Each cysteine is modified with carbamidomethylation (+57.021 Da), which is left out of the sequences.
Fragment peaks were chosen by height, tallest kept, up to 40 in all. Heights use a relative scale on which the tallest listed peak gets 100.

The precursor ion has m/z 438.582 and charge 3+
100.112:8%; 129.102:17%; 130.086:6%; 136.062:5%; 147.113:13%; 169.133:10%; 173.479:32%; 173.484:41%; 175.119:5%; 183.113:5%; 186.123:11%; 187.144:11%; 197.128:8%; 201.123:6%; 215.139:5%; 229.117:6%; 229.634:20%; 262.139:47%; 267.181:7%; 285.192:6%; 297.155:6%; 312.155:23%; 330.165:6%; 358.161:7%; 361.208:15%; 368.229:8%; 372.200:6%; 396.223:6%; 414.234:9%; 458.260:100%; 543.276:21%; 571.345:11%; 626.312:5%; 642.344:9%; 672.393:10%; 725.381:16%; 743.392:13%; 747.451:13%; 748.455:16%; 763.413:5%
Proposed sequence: GKVEEVTLPVDK - confident
Share of listed intensity explained: 75%
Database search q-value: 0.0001
Organism: Chlamydomonas reinhardtii
Observed mass: 1312.724 Da
Residues whose order the peaks leave open: G1-K2
Assigned peaks: 129.102 is y1-H2O, 130.086 is y1-NH3, 147.113 is y1, 169.133 is int. PV-CO, 183.113 is int. VT-H2O, 186.123 is b2, 187.144 is int. TL-CO, 197.128 is int. PV, 201.123 is int. VT, 215.139 is int. TL, 229.117 is int. VE, 229.634 is y4++, 262.139 is y2, 267.181 is b3-H2O, 285.192 is b3, 312.155 is int. PVD, 330.165 is int. EVT, 358.161 is int. VEE, 361.208 is y3, 372.200 is b7++, 396.223 is b4-H2O, 414.234 is b4, 458.260 is y4, 543.276 is b5, 571.345 is y5, 642.344 is b6, 672.393 is y6, 725.381 is b7-H2O, 743.392 is b7

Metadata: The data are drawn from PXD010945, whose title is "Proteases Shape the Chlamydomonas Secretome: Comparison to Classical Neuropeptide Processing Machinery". The sample comes from Chlamydomonas reinhardtii. Sample details: material: soluble secretome of mating gametes; extract: SDS-PAGE gel slice, tryptic digest. Peptides were generated by digestion with trypsin. Fragmentation: HCD; instrument: Orbitrap Fusion.